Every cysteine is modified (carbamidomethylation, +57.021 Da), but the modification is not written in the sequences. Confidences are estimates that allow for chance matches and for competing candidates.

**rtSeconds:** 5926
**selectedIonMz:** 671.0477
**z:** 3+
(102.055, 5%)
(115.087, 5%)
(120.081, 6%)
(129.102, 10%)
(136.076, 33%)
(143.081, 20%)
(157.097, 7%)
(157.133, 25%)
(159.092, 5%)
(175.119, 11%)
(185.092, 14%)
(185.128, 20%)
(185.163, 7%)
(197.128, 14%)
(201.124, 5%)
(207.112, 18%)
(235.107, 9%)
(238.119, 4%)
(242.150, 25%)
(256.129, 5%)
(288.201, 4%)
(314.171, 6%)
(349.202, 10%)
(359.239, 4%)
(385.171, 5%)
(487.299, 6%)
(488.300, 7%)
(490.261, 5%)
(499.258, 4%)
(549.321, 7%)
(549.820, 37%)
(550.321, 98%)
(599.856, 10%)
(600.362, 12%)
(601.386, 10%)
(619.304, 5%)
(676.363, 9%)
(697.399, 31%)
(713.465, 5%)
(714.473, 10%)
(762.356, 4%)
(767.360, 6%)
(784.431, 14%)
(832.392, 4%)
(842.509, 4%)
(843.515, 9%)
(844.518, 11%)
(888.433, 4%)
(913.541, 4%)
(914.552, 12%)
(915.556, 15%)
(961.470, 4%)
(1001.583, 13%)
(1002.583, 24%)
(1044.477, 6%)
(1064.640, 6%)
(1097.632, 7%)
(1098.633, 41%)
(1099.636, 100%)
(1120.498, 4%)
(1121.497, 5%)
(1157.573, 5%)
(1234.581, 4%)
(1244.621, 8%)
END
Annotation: 136.076 imm(Y), 697.399 y6, 157.133 a2, 185.128 b2, 784.431 y7, 175.119 y1, 349.202 y6 2+, 1244.621 y11, 488.300 b9-H2O 2+, 314.171 b3, 1064.640 b10, 102.055 imm(E)
Top hit: ALEVIKLPEAYSPSIQPR (0.45); or AIEVIKLPEAYSPSIQPR (0.45)
These differ only by I and L, which have the same mass.
Neutral mass: 2010.121 Da
Probable second peptide in the scan: AAVPSAELLQAIR (2+), giving 143.081 b2, 242.150 b3, 288.201 y2, 359.239 y3, 487.299 y4, 713.465 y6, 842.509 y7, 913.541 y8, 1097.632 y10

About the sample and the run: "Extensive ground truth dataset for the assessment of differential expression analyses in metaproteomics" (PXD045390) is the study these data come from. The peptides result from digestion with trypsin. The instrument in this experiment was Orbitrap Exploris 480; ions were fragmented by HCD.